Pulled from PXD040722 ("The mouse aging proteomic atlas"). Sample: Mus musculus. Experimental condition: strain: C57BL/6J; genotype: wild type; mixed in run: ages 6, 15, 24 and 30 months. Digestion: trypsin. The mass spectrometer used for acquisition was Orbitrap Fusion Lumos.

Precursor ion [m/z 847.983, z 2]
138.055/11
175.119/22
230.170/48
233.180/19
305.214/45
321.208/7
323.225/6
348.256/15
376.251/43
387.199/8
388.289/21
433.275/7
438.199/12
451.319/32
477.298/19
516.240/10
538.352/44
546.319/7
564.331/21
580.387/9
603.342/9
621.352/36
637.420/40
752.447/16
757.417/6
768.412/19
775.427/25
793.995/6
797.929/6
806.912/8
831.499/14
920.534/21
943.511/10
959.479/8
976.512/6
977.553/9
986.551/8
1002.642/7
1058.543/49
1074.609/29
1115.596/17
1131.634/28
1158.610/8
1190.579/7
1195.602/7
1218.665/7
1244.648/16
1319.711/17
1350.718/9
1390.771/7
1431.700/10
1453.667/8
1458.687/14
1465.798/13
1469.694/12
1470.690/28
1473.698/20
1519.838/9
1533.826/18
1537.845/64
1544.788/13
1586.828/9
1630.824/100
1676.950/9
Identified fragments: 1058.543 [b9]; 305.214 [tag ion]; 538.352 [y2]; 376.251 [b1]; 637.420 [y3]; 621.352 [b4]; 451.319 [y1]; 1074.609 [y8]; 1131.634 [y9]; 775.427 [b6]; 564.331 [b3]; 920.534 [y6]; 477.298 [b2]; 1319.711 [y11]; 752.447 [y4]; 1244.648 [b11]; 348.256 [a1]; 438.199 [int. PGPAD]; 943.511 [b8]; 977.553 [y7]; 603.342 [b4-H2O]; 1218.665 [y10]; 546.319 [b3-H2O]; 757.417 [b6-H2O]
Plausible peptides:
1. [+304.2071]-ATSGPGPADVSK[+304.2071] (confidence 99%)
PTMs: a TMTpro tag on the N-terminus and a TMTpro tag on K12
Elemental formula: C61[13C]14H125N15[15N]4O24
Calculated monoisotopic mass: 1693.9496 Da
Intensity explained: 47%
From protein: Filamin-A (Flna, Q8BTM8)
Position in protein: 2548-2559
Precursor neutral mass: 1693.951 Da
Cleavage: one end was not made by the enzyme